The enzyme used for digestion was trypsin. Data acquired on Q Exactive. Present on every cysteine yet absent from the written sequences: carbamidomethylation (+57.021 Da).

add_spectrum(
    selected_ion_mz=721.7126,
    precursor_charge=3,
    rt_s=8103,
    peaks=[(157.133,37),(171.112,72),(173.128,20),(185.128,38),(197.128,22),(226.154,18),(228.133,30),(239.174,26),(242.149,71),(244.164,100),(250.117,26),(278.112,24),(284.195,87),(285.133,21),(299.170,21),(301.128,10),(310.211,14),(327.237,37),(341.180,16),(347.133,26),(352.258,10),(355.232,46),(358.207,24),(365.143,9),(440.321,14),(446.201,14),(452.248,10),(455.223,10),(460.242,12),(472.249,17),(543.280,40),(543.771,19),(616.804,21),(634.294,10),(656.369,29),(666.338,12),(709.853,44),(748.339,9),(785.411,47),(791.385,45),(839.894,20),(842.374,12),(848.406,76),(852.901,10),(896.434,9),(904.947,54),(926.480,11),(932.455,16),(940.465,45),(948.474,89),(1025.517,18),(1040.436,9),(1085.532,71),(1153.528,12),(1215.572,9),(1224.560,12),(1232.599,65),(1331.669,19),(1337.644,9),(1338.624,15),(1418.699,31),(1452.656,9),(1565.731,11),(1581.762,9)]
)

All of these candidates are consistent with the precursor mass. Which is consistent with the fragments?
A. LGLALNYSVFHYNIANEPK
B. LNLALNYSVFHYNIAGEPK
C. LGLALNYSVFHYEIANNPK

Pick C, LGLALNYSVFHYEIANNPK. Matching the b and y ions to the spectrum gives 20 for A, 3 for B and 23 for C.

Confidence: 99%
Assigned peaks: 157.133 = int(LA-CO) | 171.112 = b2 | 185.128 = int(LA) | 226.154 = y2-H2O | 228.133 = int(LN) | 242.149 = int(GLA) | 244.164 = y2 | 250.117 = int(NY-CO) | 278.112 = int(NY) | 284.195 = b3 | 285.133 = int(FH) | 299.170 = int(ALN) | 301.128 = int(HY) | 327.237 = a4 | 341.180 = y3-NH3 | 347.133 = int(NYS-H2O) | 355.232 = b4 | 358.207 = y3 | 365.143 = int(NYS) | 455.223 = y4-NH3 | 472.249 = y4 | 543.280 = y5 | 616.804 = y10++ | 656.369 = y6 | 666.338 = y11++ | 709.853 = y12++ | 785.411 = y7 | 791.385 = y13++ | 839.894 = y14-NH3++ | 848.406 = y14++ | 896.434 = y15-NH3++ | 904.947 = y15++ | 940.465 = y16++ | 948.474 = y8 | 1025.517 = y18++ | 1085.532 = y9 | 1215.572 = y10-NH3 | 1232.599 = y10 | 1331.669 = y11 | 1418.699 = y12 | 1581.762 = y13